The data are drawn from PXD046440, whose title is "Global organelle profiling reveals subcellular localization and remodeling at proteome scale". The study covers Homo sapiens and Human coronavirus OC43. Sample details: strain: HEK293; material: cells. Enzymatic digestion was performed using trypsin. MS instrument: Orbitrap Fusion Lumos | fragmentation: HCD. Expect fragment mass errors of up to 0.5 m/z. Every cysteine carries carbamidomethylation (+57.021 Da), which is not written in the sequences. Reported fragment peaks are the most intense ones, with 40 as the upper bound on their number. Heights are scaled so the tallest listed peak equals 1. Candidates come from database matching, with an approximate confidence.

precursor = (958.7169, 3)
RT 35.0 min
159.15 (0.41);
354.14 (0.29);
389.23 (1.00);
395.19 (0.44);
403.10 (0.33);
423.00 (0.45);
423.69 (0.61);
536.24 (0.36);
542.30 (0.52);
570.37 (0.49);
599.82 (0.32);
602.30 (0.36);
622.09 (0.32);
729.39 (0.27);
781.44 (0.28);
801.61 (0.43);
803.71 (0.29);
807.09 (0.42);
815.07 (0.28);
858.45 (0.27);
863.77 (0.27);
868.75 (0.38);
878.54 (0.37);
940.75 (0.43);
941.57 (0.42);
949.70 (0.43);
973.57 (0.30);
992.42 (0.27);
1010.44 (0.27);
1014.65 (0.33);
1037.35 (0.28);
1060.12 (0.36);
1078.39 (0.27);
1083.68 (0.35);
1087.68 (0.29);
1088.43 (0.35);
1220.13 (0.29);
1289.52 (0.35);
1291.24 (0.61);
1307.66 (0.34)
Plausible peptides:
* RGAYGGGYGGYDDYN(+0.98)GYNDGYGFGSDR 20%
* RGAYGGGYGGYDDYNGYNDGYGFGSDR via the M+1 peak 15%
* anything else 65%
Annotation, taking the likeliest candidate:
* 801.61 = y7
* 858.45 = y8
* 973.57 = y9
* 1087.68 = y10
* 1307.66 = y12
* 1289.52 = b13
* 1037.35 = b20^2+
* 878.54 = b10-18